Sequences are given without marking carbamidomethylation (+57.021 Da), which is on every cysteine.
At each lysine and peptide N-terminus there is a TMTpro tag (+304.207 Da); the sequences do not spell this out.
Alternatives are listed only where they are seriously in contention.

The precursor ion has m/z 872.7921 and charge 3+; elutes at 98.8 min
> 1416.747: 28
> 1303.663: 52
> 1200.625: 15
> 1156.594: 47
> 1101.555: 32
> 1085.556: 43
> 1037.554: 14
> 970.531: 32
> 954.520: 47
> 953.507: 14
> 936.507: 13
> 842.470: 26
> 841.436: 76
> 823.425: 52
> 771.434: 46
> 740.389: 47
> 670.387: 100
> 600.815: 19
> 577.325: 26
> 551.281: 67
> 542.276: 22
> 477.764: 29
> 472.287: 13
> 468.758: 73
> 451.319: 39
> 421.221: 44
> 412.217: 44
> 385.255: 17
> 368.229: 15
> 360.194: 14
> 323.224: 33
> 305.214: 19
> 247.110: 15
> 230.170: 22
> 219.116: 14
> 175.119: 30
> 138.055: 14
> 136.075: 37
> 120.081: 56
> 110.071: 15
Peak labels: 120.081 is imm F; 136.075 is imm Y; 175.119 is y1; 219.116 is int M[Oxidation]V-CO; 247.110 is int M[Oxidation]V; 305.214 is intact tag; 360.194 is int IM[Oxidation]V; 368.229 is y3-NH3; 385.255 is y3; 472.287 is y4; 577.325 is b4; 670.387 is y6; 740.389 is b5; 771.434 is y7; 823.425 is b6-H2O; 841.436 is b6; 842.470 is y8; 936.507 is b7-H2O; 953.507 is y9-NH3; 954.520 is b7; 970.531 is y9; 1037.554 is b8-CH4SO; 1085.556 is y10; 1101.555 is b8; 1156.594 is y11; 1200.625 is b9; 1303.663 is y12; 1416.747 is y13
First choice: GAGSYTIM[Oxidation]VLFADQATPTSPIR (0.99)
Mods: oxidation on M8 | Chemical formula: C110[13C]7H187N27[15N]2O36S | Bonds covered: 16 of 21 | Protein match: Filamin-A (FLNA, P21333) | Location: 842-863 | Organism: Homo sapiens | Measured neutral mass: 2615.354 Da | Stretches of unproven order: G1-S4, P17-T18, P20-I21

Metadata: Taxonomy: Homo sapiens. Digestion protease: trypsin. Precursors were fragmented using HCD; instrument: Orbitrap Exploris 480.